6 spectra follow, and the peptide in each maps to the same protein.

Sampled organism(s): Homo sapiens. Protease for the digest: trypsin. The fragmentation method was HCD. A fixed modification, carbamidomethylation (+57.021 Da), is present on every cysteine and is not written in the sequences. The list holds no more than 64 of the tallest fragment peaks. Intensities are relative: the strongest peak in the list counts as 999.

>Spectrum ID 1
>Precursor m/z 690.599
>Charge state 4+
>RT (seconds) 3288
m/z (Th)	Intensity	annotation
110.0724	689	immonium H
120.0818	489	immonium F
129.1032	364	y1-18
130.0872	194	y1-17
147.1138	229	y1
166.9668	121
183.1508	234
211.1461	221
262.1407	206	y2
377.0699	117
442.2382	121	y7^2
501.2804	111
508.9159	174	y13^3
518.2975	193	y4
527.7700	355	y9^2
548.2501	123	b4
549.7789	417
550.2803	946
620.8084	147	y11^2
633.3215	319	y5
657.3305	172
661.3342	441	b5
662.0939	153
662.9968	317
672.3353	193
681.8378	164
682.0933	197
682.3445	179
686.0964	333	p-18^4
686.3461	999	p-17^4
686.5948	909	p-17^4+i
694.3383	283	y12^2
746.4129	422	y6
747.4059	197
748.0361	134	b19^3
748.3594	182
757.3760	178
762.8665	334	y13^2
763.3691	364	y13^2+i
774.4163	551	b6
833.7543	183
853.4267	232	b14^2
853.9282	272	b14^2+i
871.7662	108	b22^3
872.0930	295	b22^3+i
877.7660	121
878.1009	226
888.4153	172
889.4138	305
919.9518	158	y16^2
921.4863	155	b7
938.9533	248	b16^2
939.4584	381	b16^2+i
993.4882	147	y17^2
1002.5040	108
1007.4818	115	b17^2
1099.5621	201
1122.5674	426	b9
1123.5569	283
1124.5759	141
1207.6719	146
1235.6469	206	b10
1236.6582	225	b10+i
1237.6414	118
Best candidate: DRFELIFSNLHFADNGHLDQKDK (prob. 99%)

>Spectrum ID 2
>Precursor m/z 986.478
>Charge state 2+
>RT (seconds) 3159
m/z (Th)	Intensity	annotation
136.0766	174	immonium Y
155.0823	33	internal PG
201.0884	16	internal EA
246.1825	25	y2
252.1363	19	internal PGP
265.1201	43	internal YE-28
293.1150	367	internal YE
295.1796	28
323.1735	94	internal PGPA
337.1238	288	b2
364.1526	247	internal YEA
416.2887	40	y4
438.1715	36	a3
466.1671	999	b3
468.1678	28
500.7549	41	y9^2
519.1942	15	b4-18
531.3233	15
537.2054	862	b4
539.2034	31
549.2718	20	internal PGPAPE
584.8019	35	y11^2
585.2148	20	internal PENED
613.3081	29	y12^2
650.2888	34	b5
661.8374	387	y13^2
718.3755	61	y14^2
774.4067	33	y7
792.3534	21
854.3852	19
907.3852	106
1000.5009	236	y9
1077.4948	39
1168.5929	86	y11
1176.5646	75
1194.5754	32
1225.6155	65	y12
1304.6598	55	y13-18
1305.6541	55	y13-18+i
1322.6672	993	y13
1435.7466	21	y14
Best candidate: [+42.0106]-MYEALPGPAPENEDGLVK (prob. 99%)

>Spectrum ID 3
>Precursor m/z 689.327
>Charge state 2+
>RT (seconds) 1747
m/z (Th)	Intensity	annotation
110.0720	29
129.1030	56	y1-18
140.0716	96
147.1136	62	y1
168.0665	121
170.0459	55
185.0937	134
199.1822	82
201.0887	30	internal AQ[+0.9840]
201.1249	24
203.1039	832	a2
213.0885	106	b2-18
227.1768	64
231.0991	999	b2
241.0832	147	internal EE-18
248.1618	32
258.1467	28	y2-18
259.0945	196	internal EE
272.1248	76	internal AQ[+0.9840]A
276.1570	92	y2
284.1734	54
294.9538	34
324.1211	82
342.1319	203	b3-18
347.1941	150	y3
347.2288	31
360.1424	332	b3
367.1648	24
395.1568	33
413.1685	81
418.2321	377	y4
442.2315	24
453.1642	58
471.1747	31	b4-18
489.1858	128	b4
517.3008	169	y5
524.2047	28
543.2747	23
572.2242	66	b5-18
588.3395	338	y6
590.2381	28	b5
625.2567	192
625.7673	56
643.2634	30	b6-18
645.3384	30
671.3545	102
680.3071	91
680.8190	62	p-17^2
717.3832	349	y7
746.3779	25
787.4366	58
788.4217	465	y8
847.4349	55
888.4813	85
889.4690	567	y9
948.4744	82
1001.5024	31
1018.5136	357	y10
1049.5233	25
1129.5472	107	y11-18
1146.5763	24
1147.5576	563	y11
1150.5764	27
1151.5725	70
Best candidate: TEEETAQ[+0.9840]AVAAEK (prob. 99%)

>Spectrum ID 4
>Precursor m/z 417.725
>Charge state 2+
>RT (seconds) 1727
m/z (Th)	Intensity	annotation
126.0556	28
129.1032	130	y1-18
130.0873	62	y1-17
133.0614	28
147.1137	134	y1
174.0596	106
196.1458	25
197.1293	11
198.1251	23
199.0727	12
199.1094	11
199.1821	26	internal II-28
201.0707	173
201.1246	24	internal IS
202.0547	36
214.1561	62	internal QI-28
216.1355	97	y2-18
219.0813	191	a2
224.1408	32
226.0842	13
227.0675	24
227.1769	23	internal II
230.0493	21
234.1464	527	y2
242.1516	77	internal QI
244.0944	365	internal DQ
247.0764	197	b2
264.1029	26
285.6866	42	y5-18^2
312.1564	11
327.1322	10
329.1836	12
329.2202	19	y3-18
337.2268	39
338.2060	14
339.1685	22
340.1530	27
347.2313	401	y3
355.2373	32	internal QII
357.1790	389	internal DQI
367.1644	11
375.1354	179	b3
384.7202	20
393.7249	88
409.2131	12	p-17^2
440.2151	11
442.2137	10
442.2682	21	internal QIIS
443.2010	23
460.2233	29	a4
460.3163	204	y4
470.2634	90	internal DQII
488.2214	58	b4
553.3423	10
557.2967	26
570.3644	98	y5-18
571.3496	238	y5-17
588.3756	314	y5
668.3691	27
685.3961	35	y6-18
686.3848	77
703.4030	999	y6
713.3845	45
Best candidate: MDQIISK (prob. 99%)

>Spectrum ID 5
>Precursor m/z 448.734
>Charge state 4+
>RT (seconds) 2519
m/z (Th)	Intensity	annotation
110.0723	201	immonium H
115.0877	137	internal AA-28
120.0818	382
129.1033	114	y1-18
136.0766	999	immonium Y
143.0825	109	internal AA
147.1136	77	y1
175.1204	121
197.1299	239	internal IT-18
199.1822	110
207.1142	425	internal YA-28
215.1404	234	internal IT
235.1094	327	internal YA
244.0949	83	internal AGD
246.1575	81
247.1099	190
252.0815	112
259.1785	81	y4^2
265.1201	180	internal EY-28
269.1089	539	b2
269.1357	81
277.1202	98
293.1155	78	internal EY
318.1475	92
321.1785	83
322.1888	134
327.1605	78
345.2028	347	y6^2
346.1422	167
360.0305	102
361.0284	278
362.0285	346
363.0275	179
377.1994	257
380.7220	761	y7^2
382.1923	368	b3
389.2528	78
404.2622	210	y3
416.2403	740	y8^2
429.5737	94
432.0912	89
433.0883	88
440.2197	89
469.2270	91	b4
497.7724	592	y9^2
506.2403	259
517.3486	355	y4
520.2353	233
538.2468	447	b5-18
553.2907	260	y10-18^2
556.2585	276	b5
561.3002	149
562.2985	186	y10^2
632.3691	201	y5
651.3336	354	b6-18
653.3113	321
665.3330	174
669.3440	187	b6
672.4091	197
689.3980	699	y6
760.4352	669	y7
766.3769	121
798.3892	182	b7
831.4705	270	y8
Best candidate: MHISSLEYAAGDITRK (prob. 99%)

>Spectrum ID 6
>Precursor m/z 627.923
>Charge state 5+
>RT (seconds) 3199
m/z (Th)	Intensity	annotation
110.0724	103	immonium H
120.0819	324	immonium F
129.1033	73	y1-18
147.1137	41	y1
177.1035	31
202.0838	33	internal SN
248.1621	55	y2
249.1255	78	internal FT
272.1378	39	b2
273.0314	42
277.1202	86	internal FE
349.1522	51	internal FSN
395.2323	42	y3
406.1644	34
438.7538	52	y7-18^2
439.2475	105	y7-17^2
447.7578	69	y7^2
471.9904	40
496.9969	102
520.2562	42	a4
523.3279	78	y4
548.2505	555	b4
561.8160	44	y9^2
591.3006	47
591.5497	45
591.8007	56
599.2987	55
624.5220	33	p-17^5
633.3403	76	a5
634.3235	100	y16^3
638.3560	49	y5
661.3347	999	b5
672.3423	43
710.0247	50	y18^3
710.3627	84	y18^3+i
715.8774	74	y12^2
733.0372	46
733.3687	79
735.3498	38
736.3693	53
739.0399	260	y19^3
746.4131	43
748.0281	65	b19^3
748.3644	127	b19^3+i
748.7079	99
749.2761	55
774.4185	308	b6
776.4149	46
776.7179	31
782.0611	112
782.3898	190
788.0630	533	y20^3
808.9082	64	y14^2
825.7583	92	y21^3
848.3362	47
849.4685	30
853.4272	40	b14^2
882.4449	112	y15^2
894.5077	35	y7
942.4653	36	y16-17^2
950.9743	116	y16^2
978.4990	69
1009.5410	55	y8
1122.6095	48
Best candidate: DRFELIFSNLHFADNGHLDQKDKFTK (prob. 99%)

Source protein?
PiggyBac transposable element-derived protein 1 (PGBD1, Q96JS3).

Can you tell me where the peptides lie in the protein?
MYEALPGPAPENEDGLVK (1-18), TEEETAQAVAAEK (219-231), MHISSLEYAAGDITRK (326-341), DRFELIFSNLHFADNGHLDQKDK (496-518), DRFELIFSNLHFADNGHLDQKDKFTK (496-521), MDQIISK (742-748).

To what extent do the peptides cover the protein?
The sequence coverage is 80 of 809 residues, equal to 10%.